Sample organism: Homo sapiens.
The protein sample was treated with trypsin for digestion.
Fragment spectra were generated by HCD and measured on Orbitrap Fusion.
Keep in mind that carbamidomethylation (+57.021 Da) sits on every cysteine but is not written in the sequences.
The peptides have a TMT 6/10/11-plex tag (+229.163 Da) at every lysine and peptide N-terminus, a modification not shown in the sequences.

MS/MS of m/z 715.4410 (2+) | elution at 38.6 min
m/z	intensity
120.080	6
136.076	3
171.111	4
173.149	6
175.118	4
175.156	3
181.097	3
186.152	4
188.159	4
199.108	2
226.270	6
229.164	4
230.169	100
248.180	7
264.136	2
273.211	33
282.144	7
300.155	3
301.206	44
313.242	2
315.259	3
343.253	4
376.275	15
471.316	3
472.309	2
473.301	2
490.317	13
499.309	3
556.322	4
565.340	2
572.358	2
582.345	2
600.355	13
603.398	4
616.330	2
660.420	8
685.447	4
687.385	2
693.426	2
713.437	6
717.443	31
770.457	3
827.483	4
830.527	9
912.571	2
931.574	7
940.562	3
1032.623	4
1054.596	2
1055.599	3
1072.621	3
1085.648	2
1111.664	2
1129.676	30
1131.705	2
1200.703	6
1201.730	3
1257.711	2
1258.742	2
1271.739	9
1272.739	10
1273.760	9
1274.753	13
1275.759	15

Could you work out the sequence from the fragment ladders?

Converting the precursor at m/z 715.4410 (2+) to neutral mass gives 1428.867 Da.

y fragments, read from the C-terminus, starting with one water and one proton (19.018):
y1 376.275: +357.257 = K(+229.16)
y2 490.317: +114.042 = N
y3 603.398: +113.081 = L/I
y4 660.420: +57.022 = G
y5 717.443: +57.023 = G
y6 830.527: +113.084 = L/I
y7 931.574: +101.047 = T
y8 1032.623: +101.049 = T
y9 1129.676: +97.053 = P
The last y ion falls 300.20 short of MH+, which corresponds to A with the terminal +229.16

Stepping through the b ions from the N-terminus, beginning from a proton (1.007):
b1 301.206: +300.199 = A with the terminal +229.16
b3 499.309: +198.103 = a gap consistent with P + T
b4 600.355: +101.046 = T
b5 713.437: +113.082 = L/I
b6 770.457: +57.020 = G
b7 827.483: +57.026 = G
b8 940.562: +113.079 = L/I
b9 1054.596: +114.034 = N
Last b ion to whole peptide (MH+, less water): 357.27 = K(+229.16)

Peptide match APTTIGGLNK; calc. mass 1428.871 Da. Caveat: nothing in these steps tells L from I.

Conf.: 99%
Interpreted peaks:
171.111: int(IG)
181.097: int(PT-H2O)
199.108: int(PT)
230.169: intact tag
273.211: a1
282.144: int(PTT-H2O)
300.155: int(PTT)
301.206: b1
376.275: y1
471.316: a3
472.309: y2-H2O
490.317: y2
499.309: b3
565.340: y9++
572.358: a4
582.345: b4-H2O
600.355: b4
603.398: y3
660.420: y4
685.447: a5
713.437: b5
717.443: y5
770.457: b6
827.483: b7
830.527: y6
912.571: a8
931.574: y7
940.562: b8
1032.623: y8
1054.596: b9
1055.599: b9 iso1
1111.664: y9-H2O
1129.676: y9